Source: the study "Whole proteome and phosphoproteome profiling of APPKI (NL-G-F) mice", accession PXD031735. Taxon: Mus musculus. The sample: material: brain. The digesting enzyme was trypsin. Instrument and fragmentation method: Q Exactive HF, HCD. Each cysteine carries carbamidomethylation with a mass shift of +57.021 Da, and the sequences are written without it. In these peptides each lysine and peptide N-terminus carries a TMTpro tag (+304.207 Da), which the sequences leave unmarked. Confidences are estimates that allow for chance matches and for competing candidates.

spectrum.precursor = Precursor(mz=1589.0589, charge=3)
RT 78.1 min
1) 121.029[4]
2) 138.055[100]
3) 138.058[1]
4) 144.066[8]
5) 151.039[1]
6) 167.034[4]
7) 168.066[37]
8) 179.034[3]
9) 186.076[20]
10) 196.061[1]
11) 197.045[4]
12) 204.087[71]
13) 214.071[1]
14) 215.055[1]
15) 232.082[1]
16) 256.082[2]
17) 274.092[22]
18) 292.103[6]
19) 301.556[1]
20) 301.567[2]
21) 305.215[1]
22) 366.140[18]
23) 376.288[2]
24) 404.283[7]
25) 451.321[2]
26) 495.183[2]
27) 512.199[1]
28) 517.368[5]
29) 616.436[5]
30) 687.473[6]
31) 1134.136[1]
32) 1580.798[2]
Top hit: no peptide assigned